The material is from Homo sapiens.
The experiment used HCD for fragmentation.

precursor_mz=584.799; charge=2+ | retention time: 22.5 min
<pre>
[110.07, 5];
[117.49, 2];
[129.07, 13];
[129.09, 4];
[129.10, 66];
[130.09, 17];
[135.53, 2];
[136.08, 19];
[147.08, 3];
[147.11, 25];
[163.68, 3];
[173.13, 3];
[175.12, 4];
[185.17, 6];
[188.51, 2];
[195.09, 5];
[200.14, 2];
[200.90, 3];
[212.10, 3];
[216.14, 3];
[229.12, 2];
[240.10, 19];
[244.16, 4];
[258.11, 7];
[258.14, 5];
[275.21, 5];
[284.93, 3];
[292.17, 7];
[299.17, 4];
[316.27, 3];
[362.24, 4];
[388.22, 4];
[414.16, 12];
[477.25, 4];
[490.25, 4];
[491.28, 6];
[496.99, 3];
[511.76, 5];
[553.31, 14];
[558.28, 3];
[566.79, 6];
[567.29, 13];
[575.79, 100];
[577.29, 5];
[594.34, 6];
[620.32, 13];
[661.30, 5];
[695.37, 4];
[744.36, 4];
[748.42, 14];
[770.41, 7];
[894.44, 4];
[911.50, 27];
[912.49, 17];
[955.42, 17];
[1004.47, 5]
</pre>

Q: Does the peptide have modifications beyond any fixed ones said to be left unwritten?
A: No, none to report.

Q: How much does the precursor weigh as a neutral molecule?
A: The value is 1167.583 Da, the product of (m/z − 1.00728) and 2.

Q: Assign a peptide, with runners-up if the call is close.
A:
  EQYKEESKK: 99%

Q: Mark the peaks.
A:
* 129.10 = y1-H2O
* 130.09 = y1-NH3
* 136.08 = immonium Y
* 147.11 = y1
* 216.14 = int. SK
* 240.10 = b2-H2O
* 258.11 = b2
* 258.14 = int. KE
* 275.21 = y2
* 292.17 = int. YK
* 362.24 = y3
* 491.28 = y4
* 511.76 = y8-NH3^2
* 575.79 = precursor-H2O^2
* 620.32 = y5
* 748.42 = y6
* 911.50 = y7
* 1004.47 = b8-H2O

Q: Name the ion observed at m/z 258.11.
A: The peak at m/z 258.11 comes from b2, that is, the first 2 residues (EQ), charge 1+.

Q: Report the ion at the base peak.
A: At m/z 575.79: precursor-H2O^2, corresponding to the whole peptide after loss of water.

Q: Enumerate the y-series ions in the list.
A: y1, y2, y3, y4, y5, y6 and y7.